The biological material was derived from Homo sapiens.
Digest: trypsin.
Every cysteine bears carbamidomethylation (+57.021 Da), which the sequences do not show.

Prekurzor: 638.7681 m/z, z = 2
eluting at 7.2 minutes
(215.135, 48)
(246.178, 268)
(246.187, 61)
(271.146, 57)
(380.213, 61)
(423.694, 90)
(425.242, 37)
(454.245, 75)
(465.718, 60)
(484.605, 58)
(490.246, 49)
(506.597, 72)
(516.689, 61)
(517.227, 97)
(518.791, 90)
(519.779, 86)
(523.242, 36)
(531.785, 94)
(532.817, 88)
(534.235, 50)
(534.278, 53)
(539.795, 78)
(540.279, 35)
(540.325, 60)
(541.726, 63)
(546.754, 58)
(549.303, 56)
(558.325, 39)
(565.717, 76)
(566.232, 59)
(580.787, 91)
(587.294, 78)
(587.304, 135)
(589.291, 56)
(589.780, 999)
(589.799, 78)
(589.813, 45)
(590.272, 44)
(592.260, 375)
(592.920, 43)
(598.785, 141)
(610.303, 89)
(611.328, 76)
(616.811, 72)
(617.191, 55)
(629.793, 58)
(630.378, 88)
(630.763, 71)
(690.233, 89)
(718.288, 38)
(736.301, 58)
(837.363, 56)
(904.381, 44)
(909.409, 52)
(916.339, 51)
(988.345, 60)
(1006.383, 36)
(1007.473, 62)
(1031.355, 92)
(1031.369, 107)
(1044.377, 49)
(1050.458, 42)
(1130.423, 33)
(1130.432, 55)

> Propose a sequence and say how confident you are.
- NRHDS[+79.9663]PEDVK 99%

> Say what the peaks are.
[(589.780, "p-H3PO4^2"), (592.260, "b5-H3PO4"), (246.178, "y2"), (587.304, "y5"), (1031.355, "b8"), (690.233, "b5"), (565.717, "b9^2"), (380.213, "a3"), (736.301, "y6-H2O"), (916.339, "b7"), (490.246, "y4"), (523.242, "b4"), (1006.383, "y8"), (1130.423, "b9")]

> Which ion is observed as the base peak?
Identity of m/z 589.780: p-H3PO4^2 - the whole peptide after loss of phosphoric acid.